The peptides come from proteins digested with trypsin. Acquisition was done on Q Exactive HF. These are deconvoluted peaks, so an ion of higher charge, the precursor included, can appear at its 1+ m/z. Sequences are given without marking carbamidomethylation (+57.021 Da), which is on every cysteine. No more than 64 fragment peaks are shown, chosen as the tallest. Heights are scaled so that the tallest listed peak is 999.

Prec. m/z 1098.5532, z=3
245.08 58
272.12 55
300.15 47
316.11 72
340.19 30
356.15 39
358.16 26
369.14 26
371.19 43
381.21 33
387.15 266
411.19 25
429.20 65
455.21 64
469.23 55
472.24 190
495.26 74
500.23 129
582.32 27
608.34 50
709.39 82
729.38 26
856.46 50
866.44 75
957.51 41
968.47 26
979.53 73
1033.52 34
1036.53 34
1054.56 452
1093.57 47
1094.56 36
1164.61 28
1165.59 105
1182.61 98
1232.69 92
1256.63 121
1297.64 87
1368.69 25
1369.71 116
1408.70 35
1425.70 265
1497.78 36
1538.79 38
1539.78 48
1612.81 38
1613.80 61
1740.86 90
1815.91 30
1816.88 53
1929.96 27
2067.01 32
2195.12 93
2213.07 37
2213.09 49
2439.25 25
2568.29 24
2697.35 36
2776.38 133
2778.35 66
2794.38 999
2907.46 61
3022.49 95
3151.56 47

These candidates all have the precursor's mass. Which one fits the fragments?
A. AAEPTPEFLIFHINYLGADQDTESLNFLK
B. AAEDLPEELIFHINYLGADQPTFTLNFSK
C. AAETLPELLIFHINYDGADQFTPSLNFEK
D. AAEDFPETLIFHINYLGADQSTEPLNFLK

Option B.

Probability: 99%
Fragment matches:
245.08	internal-ED
272.12	b3
316.11	internal-AED
340.19	internal-LPE
356.15	internal-PEE
358.16	internal-EDL
369.14	b4-18
381.21	y3
387.15	b4
429.20	internal-AEDL
455.21	internal-EDLP
469.23	internal-LPEE
472.24	a5
495.26	y4
500.23	b5
582.32	internal-PEELI
608.34	y5
709.39	y6
729.38	internal-PEELIF
856.46	y7
957.51	y8
968.47	b9
1033.52	y18(2+)
1036.53	y9-18
1054.56	y9
1164.61	y10-18
1165.59	y10-17
1182.61	y10
1297.64	y11
1368.69	y12
1408.70	y13-17
1425.70	y13
1538.79	y14
1815.91	y16
2195.12	y19-18
2213.09	y19
2439.25	y21
2568.29	y22
2697.35	y23
2776.38	y24-18
2794.38	y24
2907.46	y25
3022.49	y26
3151.56	y27